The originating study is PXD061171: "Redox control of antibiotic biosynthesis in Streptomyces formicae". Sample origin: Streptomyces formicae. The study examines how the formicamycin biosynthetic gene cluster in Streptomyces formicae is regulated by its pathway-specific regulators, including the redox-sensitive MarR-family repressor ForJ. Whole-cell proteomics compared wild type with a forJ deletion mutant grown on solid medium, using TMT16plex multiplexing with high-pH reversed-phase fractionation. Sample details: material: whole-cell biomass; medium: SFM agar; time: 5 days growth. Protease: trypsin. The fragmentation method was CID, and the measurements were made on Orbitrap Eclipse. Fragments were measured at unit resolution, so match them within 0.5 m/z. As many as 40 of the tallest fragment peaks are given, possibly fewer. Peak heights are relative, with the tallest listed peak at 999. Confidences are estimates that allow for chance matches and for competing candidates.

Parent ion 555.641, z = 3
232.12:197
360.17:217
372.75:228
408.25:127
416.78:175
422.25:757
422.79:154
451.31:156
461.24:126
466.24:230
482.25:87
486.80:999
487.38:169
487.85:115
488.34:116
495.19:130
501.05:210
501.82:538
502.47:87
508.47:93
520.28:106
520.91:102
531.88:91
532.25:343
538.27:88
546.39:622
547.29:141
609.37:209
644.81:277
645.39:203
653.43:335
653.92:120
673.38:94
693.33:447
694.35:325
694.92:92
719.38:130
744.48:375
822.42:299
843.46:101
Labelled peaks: y2 at 232.12; y3 at 360.17; y4 at 546.39; y5 at 693.33; y6 at 822.42; y7++ at 461.24; y9++ at 532.25; b4 at 673.38; b5 at 744.48; b6 at 843.46; b6++ at 422.25; b7++ at 486.80; b9++ at 653.43; a4 at 645.39; y4 iso1 at 547.29
Possible identities:
1) (+304.21)-VTPAAVEFWQGR - 99%
Mods: a TMTpro tag on the N-terminus
Molecular formula: C71[13C]7H118N18[15N]2O20
Calculated mass: 1663.9007 Da
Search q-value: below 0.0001
Source protein: Pyridoxine/pyridoxamine 5'-phosphate oxidase (pdxH, A0A291QA67)
Protein positions: 187-198
Species: Streptomyces formicae
Order taken from the database: V1-P3, G11-R12